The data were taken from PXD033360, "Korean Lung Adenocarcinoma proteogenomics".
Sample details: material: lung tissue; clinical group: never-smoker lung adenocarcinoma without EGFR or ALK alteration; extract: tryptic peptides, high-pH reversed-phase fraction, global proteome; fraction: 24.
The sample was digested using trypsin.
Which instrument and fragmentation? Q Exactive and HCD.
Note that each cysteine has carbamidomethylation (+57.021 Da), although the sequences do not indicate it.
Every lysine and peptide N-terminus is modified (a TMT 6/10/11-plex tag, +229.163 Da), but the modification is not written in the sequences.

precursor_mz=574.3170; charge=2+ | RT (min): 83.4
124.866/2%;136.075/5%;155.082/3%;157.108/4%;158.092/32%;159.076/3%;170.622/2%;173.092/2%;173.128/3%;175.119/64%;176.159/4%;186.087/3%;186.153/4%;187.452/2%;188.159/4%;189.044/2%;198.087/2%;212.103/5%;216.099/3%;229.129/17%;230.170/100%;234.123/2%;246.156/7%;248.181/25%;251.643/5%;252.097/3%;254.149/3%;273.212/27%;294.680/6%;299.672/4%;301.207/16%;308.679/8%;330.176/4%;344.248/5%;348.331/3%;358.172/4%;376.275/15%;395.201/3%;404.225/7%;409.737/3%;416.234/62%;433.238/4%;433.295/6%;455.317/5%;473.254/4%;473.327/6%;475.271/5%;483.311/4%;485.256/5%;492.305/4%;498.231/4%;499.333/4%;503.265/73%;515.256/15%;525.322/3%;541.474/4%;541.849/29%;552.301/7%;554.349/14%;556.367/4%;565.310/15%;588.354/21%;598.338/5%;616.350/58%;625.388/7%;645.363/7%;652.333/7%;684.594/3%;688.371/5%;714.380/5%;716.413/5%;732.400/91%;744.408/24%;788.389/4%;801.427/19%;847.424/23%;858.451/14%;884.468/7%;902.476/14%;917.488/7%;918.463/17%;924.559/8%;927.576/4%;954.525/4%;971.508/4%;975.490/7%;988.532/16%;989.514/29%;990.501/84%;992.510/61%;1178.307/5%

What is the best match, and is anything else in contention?
ADSIQGTAR (99%)

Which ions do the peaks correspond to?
[(155.082, "int. TA-H2O"), (157.108, "y1-H2O"), (158.092, "y1-NH3"), (159.076, "int. GT"), (173.092, "int. TA"), (175.119, "y1"), (186.087, "int. QG"), (229.129, "y2-NH3"), (230.170, "whole tag"), (246.156, "y2"), (273.212, "a1"), (301.207, "b1"), (330.176, "y3-NH3"), (358.172, "int. QGTA"), (404.225, "y4"), (416.234, "b2"), (475.271, "a3"), (485.256, "b3-H2O"), (503.265, "b3"), (515.256, "y5-NH3"), (565.310, "precursor-H2O(2+)"), (588.354, "a4"), (598.338, "b4-H2O"), (616.350, "b4"), (645.363, "y6"), (716.413, "a5"), (732.400, "y7"), (744.408, "b5"), (801.427, "b6"), (847.424, "y8"), (884.468, "b7-H2O"), (902.476, "b7")]